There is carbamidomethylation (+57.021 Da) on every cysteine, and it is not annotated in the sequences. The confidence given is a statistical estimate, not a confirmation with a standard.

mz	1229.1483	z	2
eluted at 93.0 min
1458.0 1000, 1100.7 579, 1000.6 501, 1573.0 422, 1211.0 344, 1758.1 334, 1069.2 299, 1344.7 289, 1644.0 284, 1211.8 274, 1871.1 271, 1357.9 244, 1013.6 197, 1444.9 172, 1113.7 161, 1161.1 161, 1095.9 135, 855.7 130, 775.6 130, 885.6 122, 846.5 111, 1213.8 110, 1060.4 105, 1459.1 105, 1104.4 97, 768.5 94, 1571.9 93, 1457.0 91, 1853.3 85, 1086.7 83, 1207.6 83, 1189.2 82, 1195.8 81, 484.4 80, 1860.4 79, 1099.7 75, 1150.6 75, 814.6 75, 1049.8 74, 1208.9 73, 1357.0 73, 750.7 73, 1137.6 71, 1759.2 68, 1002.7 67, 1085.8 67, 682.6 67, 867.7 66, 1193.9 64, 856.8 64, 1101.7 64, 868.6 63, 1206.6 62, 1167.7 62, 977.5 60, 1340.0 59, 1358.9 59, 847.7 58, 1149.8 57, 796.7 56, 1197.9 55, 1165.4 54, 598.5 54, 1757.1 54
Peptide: K[Label:13C(6)15N(2)]LAHEINADLIMSGTSGLNAVER[Label:13C(6)15N(4)] - firm, 99%
Modifications: a heavy SILAC label on K1 and a heavy SILAC label on R23
Theoretical neutral mass: 2456.2812 Da
Mass error: +0.3 ppm
Matched intensity: 70%
Cleavages seen: 13 of 22
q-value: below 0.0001
From protein: Putative universal stress protein SAV1710 (SAV1710, Q99TF3)
Protein positions: 99-121
Measured neutral mass: 2456.282 Da
Order not shown by the fragments: K1-A3, H4-E5, I11-M12, G14-T15, G17-L18, A20-R23
Ion assignments:
1458.0  y14
1100.7  y11
1000.6  b9
1573.0  y15
1758.1  y17
1069.2  y20++
1344.7  y13
1644.0  y16
1871.1  y18
1357.9  b12
1013.6  y10
1444.9  b13
1113.7  b10
1095.9  b10-H2O or y21-H2O++
855.7  y8
885.6  b8
1213.8  y12-H2O
1060.4  y20-H2O++
1459.1  y14 isotope
768.5  y7
484.4  y4
814.6  b7
1208.9  b11-H2O
750.7  y7-H2O
1759.2  y17 isotope
1085.8  a10
682.6  b6-H2O
867.7  b8-H2O
856.8  y8 isotope
1101.7  y11 isotope
1340.0  b12-H2O
1358.9  b12 isotope
796.7  b7-H2O
598.5  y5

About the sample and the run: Sample organism: Staphylococcus aureus subsp. aureus str. Newman. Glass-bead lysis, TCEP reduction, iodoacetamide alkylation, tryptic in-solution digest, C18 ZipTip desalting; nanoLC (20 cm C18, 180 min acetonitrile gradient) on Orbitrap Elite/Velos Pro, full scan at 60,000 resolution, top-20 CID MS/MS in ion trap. The proteins underwent trypsin digestion. Fragmentation used: CID. Fragment m/z values are accurate only to about 0.5.